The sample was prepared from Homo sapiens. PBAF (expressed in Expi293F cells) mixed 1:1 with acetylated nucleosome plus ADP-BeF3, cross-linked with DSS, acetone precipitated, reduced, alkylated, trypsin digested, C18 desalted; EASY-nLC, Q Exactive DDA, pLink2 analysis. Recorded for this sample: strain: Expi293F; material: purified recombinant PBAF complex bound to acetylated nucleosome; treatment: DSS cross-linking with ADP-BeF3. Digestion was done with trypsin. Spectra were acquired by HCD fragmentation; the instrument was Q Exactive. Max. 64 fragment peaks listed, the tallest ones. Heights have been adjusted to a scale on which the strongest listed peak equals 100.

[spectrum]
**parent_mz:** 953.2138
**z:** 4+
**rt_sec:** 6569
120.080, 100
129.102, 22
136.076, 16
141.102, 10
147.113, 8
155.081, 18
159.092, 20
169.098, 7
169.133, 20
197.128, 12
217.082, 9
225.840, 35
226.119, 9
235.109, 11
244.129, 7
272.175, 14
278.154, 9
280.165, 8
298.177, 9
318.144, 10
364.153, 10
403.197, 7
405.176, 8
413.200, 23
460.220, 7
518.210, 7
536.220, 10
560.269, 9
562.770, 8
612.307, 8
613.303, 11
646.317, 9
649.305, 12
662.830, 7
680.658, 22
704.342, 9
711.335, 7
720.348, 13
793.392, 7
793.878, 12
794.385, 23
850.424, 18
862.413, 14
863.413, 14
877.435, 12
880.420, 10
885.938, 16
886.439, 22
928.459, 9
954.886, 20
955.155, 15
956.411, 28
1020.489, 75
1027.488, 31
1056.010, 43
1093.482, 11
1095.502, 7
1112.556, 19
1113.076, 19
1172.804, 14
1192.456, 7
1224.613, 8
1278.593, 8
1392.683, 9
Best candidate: KDPSAFFSFPVTDFIAPGYSMIIK[+57.0215]HPMDFSTMK
Posterior probability: 0.85
Other candidates: none
Modified residues: carbamidomethylation on K24 | Mass error: -2.2 ppm | Share of listed intensity explained: 80% | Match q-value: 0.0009 | Organism: Homo sapiens | Order not fixed by the main ion series: K1-D2, P3-F6, P17-I23, P26-D28, F29-T31
Ion assignments:
y1	147.11
y2	278.15
y5	613.30
y8	956.41
y9	1093.48
y10	1278.59
y17++	1020.49
y17+++	680.66
y18++	1056.01
y18+++	704.34
y19++	1112.56
y24+++	928.46
b2	244.13
b6	646.32
b7	793.39
b8	880.42
b9	1027.49
b10++	562.77
b11++	612.31
b12++	662.83
b13++	720.35
b14++	793.88
b15++	850.42
b16++	885.94
y1-H2O	129.10
b2-H2O	226.12
b8-H2O	862.41
b13-H2O++	711.34
b16-NH3++	877.44
AP-CO internal	141.10
PG internal	155.08
AP internal	169.10
PV-CO internal	169.13
PV internal	197.13
TD internal	217.08
FS internal	235.11
PVT-H2O internal	280.17
PVT internal	298.18
PGY internal	318.14
TDF internal	364.15
PSAF internal	403.20
PGYS internal	405.18
PVTD internal	413.20
PGYSM internal	536.22
PVTDF internal	560.27
PGYSMI internal	649.31
imm. F	120.08
imm. Y	136.08
b8-H2O isotope	863.41
b16++ isotope	886.44